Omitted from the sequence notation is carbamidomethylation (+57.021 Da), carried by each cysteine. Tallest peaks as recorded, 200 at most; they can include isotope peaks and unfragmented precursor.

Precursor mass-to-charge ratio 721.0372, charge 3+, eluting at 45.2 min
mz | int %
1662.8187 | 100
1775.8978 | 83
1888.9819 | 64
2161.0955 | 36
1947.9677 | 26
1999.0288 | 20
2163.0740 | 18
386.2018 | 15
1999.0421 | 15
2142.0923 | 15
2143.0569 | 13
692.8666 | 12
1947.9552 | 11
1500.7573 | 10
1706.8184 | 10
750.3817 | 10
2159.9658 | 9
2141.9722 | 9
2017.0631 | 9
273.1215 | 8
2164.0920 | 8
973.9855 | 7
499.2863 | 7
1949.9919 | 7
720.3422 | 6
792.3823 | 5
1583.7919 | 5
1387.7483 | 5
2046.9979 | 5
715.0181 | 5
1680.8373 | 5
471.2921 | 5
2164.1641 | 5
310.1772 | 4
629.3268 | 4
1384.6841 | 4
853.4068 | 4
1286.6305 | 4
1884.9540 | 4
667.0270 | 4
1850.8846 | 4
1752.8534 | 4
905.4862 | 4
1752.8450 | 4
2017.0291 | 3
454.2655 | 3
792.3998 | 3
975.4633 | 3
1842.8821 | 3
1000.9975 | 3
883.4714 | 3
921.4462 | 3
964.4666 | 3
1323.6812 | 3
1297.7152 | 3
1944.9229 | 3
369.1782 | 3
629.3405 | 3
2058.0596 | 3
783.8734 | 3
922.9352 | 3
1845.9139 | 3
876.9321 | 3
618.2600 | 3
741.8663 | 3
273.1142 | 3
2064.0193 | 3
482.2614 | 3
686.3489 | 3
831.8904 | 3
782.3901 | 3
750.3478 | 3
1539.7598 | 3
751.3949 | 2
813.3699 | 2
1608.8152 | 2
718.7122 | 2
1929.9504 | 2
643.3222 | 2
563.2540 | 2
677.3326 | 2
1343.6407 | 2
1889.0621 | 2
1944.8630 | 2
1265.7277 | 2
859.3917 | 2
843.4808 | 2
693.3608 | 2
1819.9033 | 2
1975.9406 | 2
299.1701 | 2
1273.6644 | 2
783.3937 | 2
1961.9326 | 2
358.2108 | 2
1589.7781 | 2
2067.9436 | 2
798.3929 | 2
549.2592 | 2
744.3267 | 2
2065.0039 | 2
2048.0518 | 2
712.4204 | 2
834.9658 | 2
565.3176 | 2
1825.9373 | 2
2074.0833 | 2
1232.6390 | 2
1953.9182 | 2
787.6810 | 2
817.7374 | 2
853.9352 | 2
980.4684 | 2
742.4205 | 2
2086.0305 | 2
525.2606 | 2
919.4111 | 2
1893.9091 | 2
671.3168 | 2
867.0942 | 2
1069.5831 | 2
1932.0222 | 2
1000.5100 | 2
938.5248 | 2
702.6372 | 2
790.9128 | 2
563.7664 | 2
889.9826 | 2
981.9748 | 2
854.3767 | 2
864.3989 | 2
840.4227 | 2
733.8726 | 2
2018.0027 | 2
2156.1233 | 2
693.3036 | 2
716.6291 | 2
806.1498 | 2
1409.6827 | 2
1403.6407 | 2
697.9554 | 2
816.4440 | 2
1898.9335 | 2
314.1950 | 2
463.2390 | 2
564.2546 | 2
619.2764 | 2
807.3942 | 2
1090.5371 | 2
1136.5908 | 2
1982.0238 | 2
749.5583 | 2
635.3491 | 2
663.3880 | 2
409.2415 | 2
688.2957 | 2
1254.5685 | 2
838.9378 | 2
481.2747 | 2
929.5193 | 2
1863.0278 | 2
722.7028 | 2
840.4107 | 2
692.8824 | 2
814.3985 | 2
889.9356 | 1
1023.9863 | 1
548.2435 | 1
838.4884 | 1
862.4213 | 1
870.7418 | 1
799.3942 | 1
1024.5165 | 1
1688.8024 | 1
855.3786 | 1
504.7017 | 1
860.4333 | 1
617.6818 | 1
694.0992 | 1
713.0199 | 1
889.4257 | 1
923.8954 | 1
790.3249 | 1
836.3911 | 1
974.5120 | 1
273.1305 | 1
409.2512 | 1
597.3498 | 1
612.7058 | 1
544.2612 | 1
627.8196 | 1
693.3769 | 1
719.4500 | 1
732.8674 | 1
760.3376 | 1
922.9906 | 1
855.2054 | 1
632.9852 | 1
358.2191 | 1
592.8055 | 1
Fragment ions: [(273.1215, "b3"), (299.1701, "internal GQL"), (310.1772, "y2"), (358.2108, "a4"), (369.1782, "b4-NH3"), (386.2018, "b4"), (409.2415, "y3"), (471.2921, "a5"), (481.2747, "b5-H2O"), (482.2614, "b5-NH3"), (499.2863, "b5"), (592.8055, "y9++"), (686.3489, "y5"), (692.8666, "y11++"), (715.0181, "precursor-H2O+++"), (741.8663, "y12-NH3++"), (750.3817, "y12++"), (760.3376, "b7-NH3"), (864.3989, "b8"), (876.9321, "b15++"), (1000.5100, "y16-NH3++"), (1069.5831, "y8"), (1297.7152, "y10"), (1662.8187, "y13"), (1752.8534, "b15"), (1775.8978, "y14"), (1888.9819, "y15"), (1999.0288, "y16-H2O"), (2017.0291, "y16"), (2074.0833, "y17"), (2161.0955, "precursor")]
Proposed sequence: SGQLIYDSLDRNLYNVYK
Match probability: 0.99
Next best: none close
PTMs: none
Calculated mass: 2160.0851 Da
Explained intensity: 45%
Cleavages seen: 13 of 17
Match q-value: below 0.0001
From protein: D-alanine--D-alanine ligase (ddl, A0A3M7LDL0)
Protein's organism: Chryseobacterium nematophagum
Residues the ladder does not order: R11-L13, Y14-N15, Y17-K18

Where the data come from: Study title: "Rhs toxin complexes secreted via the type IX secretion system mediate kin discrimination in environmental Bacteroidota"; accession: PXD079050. Sample origin: Chryseobacterium nematophagum. Experimental condition: material: culture supernatant (secreted proteins); time: overnight culture; extract: TCA precipitation. The digesting enzyme was trypsin. Tandem mass spectra were obtained on timsTOF HT.